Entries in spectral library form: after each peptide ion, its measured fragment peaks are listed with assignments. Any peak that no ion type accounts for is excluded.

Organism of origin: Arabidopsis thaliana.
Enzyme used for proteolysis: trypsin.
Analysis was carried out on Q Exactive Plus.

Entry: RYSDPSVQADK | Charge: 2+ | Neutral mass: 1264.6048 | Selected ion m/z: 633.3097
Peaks
522.231 / 100% <b4>
129.102 / 81% <y1-H2O>
744.382 / 54% <y7>
147.113 / 47% <y1>
805.390 / 43% <b7>
262.140 / 38% <y2>
624.799 / 35% <prec-NH3^2>
333.176 / 26% <y3>
706.312 / 26% <b6>
1119.500 / 25% <b10>
933.429 / 25% <b8>
130.086 / 23% <y1-NH3>
1004.465 / 20% <b9>
101.071 / 20% <imm(Q)>
777.389 / 17% <a7>
444.206 / 16% <y4-NH3>
688.299 / 14% <b6-H2O>
461.238 / 12% <y4>
505.204 / 11% <b4-NH3>
624.293 / 10% <prec-H2O^2>
244.128 / 10% <y2-H2O>
394.187 / 9% <b7-H2O^2>
101.108 / 9% <imm(K)>
Match confidence: secure

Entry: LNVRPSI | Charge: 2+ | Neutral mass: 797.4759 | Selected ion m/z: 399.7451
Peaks
86.097 / 100% <imm(L/I)>
685.399 / 18% <y6>
571.356 / 16% <y5>
70.066 / 12% <imm(P)>
228.134 / 9% <b2>
72.081 / 7% <imm(V)>
472.287 / 7% <y4>
668.373 / 6% <y6-NH3>
316.186 / 5% <y3>
211.108 / 5% <b2-NH3>
132.102 / 4% <y1>
466.277 / 3% <b4-NH3>
200.139 / 3% <a2>
370.219 / 2% <int. NVR>
650.363 / 2% <b6-NH3>
185.092 / 2% <int. PS>
667.387 / 1% <b6>
256.176 / 1% <int. VR>
112.087 / 1% <imm(R-NH3)>
483.304 / 1% <b4>
Match confidence: secure

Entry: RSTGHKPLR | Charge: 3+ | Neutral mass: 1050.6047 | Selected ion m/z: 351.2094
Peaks
86.097 / 100% <imm(L/I)>
385.256 / 52% <y3>
84.081 / 52% <imm(K-NH3)>
110.072 / 38% <imm(H)>
175.119 / 31% <y1>
334.186 / 18% <b6^2>
402.209 / 18% <b4>
539.269 / 14% <b5>
511.272 / 11% <a5>
513.350 / 10% <y4>
288.204 / 5% <y2>
112.087 / 5% <imm(R-NH3)>
367.247 / 4% <y3-H2O>
74.061 / 4% <imm(T)>
193.131 / 3% <y3^2>
Match confidence: probable

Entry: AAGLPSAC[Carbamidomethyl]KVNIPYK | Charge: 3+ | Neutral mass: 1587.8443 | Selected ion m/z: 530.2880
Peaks
638.841 / 100% <y11^2>
129.102 / 84% <y1-H2O>
200.103 / 67% <b3>
407.229 / 65% <y3>
115.087 / 59% <a2>
143.081 / 47% <b2>
147.113 / 38% <y1>
136.076 / 34% <imm(Y)>
130.087 / 27% <y1-NH3>
590.315 / 20% <y10^2>
1179.629 / 14% <y10>
310.177 / 12% <y2>
Match confidence: secure